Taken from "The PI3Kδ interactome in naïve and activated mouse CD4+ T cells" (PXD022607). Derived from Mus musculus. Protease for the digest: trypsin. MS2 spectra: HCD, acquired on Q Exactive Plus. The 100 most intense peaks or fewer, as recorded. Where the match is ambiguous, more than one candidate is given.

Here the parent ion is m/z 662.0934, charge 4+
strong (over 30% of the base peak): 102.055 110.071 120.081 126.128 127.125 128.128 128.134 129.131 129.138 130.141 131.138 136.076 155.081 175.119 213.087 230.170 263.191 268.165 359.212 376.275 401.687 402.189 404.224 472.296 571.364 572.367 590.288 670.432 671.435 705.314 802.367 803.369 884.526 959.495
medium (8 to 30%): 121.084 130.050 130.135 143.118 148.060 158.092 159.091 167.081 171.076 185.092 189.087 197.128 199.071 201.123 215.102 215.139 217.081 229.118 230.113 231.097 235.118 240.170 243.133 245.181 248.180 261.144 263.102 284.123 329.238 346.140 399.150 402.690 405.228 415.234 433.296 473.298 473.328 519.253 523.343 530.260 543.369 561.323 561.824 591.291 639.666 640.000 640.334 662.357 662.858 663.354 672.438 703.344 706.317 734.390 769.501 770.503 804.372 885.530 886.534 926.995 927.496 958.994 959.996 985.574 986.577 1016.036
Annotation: y1+ +R = 175.119; y3+ +TQ = 404.224; y4+ +D = 519.253; y5+ +A = 590.288; y6+ +D = 705.314; y7+ +P = 802.367; y7++ = 401.687; b1+ +(tmt)-E = 359.212; b2+ +L = 472.296; b3+ +V = 571.364; b4+ +V = 670.432; b5+ +V = 769.501; b6+ +D = 884.526; b7+ +T = 985.574; y1-NH3+ = 158.092; a3+ = 543.369; internal-PG = 155.081; internal-PD-CO = 185.092; internal-DT-CO = 189.087; internal-VP = 197.128; internal-DT-H2O = 199.071; internal-EV-CO = 201.123; internal-PD = 213.087; internal-VD = 215.102; internal-DT = 217.081; internal-EV = 229.118; internal-TQ = 230.113; internal-TE = 231.097; internal-FD = 263.102; internal-PGI = 268.165; internal-PDA = 284.123; internal-PDAD = 399.150; internal-PGIF = 415.234; internal-PGIFD = 530.260; E immonium = 102.055; F immonium = 120.081; whole tag = 230.170; reporter ion = 126.128; reporter ion = 127.125; reporter ion = 128.128; reporter ion = 128.134; reporter ion = 129.131; reporter ion = 129.138; reporter ion = 130.135; reporter ion = 130.141; reporter ion = 131.138; F immonium 13C = 121.084; y7++ 13C = 402.189; y7++ 13C2 = 402.690; y3+ 13C = 405.228; b2+ 13C = 473.298; b3+ 13C = 572.367; y5+ 13C = 591.291; b4+ 13C = 671.435; b4+ 13C2 = 672.438; y6+ 13C = 706.317; b5+ 13C = 770.503; y7+ 13C = 803.369; y7+ 13C2 = 804.372; b6+ 13C = 885.530; b6+ 13C2 = 886.534; b7+ 13C = 986.577
Top candidate: (tmt)-ELVVVDTPGIFDTEVPDADTQR (99%)
Modified residues: a TMT 6/10/11-plex tag on the N-terminus
Monoisotopic mass: 2644.3435 Da
Mass error: +0.4 ppm
Explained intensity: 74%
Backbone bonds with an ion: 13 of 21
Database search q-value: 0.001
Protein's organism: Mus musculus